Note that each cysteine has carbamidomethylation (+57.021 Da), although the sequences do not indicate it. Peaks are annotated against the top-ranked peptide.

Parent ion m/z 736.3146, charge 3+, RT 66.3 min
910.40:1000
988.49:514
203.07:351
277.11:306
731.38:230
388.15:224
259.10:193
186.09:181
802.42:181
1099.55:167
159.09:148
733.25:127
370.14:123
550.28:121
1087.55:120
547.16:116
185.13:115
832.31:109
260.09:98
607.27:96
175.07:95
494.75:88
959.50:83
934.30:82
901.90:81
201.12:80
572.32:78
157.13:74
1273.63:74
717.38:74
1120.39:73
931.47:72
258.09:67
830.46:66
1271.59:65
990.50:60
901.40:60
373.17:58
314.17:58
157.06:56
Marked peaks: 731.38 is y7, 802.42 is y8 +A, 931.47 is y9 +E, 988.49 is y10 +G, 494.75 is y10 2+, 1087.55 is y11 +V, 1273.63 is y12 +W, 910.40 is y16 2+, 203.07 is b2 +SD, 260.09 is b3 +G, 388.15 is b4 +Q, 934.30 is b8, 1120.39 is b9 +W, 370.14 is b4-H2O, 175.07 is a2, 186.09 is int. GQ, 258.09 is int. PC, 547.16 is int. PCCE, 733.25 is int. PCCEW, 832.31 is int. PCCEWV, 159.09 is imm(W)
Call: SDGQPCCEWVGEAGSGHFVK
Certainty: high
Modifications: only the fixed ones
Chemical formula: C93H135N27O32S2
Calculated monoisotopic mass: 2205.9208 Da
Precursor error: +0.5 ppm
Protein's organism: Pristionchus pacificus

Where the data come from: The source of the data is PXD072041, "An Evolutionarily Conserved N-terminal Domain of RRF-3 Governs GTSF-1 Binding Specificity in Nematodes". Organisms in this study: Caenorhabditis briggsae and Pristionchus pacificus. The sample: material: whole animals (gravid adults); genotype: wild type; treatment: IgG control (rabbit IgG); time: adult; extract: immunoprecipitation. The peptides result from digestion with trypsin. Data were collected with HCD fragmentation on Q Exactive Plus.